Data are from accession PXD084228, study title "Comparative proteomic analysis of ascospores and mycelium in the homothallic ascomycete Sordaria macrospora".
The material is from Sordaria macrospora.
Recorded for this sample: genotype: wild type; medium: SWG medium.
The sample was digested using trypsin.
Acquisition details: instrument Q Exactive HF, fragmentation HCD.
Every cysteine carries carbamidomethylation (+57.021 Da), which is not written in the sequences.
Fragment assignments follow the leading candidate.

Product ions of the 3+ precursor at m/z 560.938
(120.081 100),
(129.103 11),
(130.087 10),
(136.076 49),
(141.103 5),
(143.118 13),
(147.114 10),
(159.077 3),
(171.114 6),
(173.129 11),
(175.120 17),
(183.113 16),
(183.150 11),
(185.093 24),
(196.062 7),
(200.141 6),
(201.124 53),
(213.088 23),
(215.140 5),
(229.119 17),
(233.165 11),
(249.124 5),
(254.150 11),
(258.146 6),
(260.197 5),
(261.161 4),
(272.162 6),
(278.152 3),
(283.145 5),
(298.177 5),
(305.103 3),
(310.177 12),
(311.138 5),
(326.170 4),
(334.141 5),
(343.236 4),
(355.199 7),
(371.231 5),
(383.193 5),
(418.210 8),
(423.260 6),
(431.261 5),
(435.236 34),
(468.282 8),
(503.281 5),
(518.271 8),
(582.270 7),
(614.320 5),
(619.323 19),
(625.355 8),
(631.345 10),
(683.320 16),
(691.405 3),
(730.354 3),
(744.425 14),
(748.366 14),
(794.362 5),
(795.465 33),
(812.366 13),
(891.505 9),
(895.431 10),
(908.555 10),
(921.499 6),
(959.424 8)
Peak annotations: 175.12 is y1 +R, 435.24 is y3 +PY, 582.27 is y4 +M[Oxidation], 683.32 is y5 +T, 812.37 is y6 +E, 959.42 is y7 +F, 201.12 is b2 +IS, 272.16 is b3 +A, 371.23 is b4 +V, 418.21 is y3-NH3, 518.27 is y4-CH4SO, 619.32 is y5-CH4SO, 748.37 is y6-CH4SO, 794.36 is y6-H2O, 895.43 is y7-CH4SO, 183.11 is b2-H2O, 254.15 is b3-H2O, 173.13 is a2, 343.24 is a4, 143.12 is internal AV-CO, 159.08 is internal SA, 171.11 is internal AV, 258.15 is internal SAV, 283.15 is internal YF-CO, 311.14 is internal YF, 120.08 is F immonium, 136.08 is Y immonium
Likeliest peptide: ISAVSTYFETM[Oxidation]PYR (confidence 99%)
Molecular formula: C76H113N17O24S
Species: Sordaria macrospora
Stretches of unproven order: I1-S2, S5-Y7, P12-Y13
Likely also present: DPIGITTLYK (2+, m/z 560.82): 147.11 is y1, 213.09 is b2, 310.18 is y2, 326.17 is b3, 383.19 is b4, 423.26 is y3, 625.36 is y5, 795.47 is y7